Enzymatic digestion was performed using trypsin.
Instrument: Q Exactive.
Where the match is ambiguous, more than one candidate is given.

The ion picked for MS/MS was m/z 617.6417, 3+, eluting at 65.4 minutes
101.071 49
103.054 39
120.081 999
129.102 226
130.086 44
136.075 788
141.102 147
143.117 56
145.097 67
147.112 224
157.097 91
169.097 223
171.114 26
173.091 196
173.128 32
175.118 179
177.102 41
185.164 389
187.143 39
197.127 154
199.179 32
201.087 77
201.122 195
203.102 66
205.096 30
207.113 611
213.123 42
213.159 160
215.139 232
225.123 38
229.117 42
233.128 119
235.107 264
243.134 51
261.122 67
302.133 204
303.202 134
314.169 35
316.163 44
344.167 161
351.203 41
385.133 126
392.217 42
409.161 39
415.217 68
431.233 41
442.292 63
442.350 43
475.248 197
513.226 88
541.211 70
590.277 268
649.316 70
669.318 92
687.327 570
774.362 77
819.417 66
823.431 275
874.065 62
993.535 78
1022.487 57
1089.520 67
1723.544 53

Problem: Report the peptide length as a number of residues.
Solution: Residues: 18.

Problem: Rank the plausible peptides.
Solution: AYITAELPAFSPN(deam)GDGVK
Probability correct: 99%
Alternative assignments: none in contention

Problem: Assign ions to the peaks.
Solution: 120.08 (imm F), 129.10 (y1-H2O), 130.09 (y1-NH3), 136.08 (imm Y), 141.10 (int. PA-CO), 145.10 (int. TA-CO), 147.11 (y1), 157.10 (int. GV), 169.10 (int. PA), 173.09 (int. TA), 187.14 (int. IT-CO), 197.13 (int. IT-H2O), 201.09 (int. AE), 207.11 (a2), 215.14 (int. IT), 225.12 (int. EL-H2O), 235.11 (b2), 243.13 (int. EL), 302.13 (int. TAE), 303.20 (y3), 314.17 (int. AEL), 316.16 (int. PAF), 344.17 (y7^2+), 385.13 (int. PN(deam)GD), 415.22 (int. ITAE), 431.23 (b4-H2O), 475.25 (y5), 590.28 (y6), 649.32 (b6), 669.32 (y7-H2O), 687.33 (y7), 774.36 (y8), 1089.52 (y11)

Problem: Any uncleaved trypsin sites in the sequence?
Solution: No missed cleavages.

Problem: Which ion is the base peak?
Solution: m/z 120.081 is assigned as imm F, that is, the immonium ion of phenylalanine.